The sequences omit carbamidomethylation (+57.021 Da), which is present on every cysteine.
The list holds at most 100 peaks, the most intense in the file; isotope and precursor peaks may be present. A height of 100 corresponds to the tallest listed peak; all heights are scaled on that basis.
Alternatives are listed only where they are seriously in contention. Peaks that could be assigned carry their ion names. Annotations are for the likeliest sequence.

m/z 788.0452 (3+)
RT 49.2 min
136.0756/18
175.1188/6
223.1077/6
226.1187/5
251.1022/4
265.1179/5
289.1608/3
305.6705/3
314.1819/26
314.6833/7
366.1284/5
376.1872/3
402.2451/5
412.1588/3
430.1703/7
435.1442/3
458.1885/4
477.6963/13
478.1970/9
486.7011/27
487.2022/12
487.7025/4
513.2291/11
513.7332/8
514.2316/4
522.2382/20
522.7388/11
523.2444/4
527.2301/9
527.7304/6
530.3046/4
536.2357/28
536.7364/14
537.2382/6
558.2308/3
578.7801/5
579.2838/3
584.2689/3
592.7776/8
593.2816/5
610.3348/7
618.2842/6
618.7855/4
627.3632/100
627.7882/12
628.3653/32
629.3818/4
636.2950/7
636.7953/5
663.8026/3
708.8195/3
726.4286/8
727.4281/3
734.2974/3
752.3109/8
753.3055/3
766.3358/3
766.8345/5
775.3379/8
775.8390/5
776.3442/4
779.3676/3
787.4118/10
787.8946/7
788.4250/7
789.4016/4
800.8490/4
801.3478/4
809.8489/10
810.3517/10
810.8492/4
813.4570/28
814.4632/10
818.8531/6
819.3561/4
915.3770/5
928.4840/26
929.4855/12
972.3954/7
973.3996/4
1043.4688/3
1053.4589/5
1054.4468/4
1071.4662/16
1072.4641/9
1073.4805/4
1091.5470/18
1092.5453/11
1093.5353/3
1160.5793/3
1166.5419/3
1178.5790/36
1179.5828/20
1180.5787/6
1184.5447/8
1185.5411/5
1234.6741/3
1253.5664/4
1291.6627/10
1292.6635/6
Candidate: no confident match
Measured neutral mass: 2361.114 Da

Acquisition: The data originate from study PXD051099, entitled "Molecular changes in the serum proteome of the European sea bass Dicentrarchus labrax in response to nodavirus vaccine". The biological material was derived from Dicentrarchus labrax. The sample: material: blood serum. The enzyme used for digestion was trypsin. Instrument used: Orbitrap Exploris 480.